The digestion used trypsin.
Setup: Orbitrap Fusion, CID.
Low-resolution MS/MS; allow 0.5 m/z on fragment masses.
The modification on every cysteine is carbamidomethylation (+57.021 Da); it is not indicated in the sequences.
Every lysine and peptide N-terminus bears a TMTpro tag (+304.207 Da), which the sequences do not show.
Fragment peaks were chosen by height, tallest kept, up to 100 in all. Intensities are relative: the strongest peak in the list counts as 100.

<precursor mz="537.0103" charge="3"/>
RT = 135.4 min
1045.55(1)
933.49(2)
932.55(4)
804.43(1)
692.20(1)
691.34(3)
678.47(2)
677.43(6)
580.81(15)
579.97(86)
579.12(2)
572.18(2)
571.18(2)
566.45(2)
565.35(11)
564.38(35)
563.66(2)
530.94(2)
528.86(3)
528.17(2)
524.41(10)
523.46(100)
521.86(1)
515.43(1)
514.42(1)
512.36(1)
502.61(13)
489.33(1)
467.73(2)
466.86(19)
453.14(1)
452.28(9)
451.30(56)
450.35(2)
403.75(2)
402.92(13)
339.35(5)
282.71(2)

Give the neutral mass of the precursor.
Subtract 1.00728 from the m/z and multiply the result by 3: 1608.009 Da.

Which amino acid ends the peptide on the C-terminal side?
K, lysine.

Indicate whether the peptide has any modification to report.
No, none.

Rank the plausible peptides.
ALSDLQLIK
Estimated confidence: 0.99

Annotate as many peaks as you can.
[(523.46, "b_7^2"), (579.97, "b_8^2"), (451.30, "y_1"), (564.38, "y_2"), (466.86, "b_6^2"), (402.92, "b_5^2"), (565.35, "y_2 13C"), (452.28, "y_1 13C"), (677.43, "y_3"), (339.35, "y_3^2"), (932.55, "b_6"), (691.34, "b_4"), (933.49, "b_6 13C"), (530.94, "p-18^3"), (678.47, "y_3 13C"), (804.43, "b_5"), (692.20, "b_4 13C"), (489.33, "b_2")]

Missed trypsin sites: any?
Missed sites: 0.

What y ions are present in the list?
y1, y2 and y3.

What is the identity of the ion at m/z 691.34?
The ion at m/z 691.34 is b_4, corresponding to the first 4 residues (ALSD), charge 1+.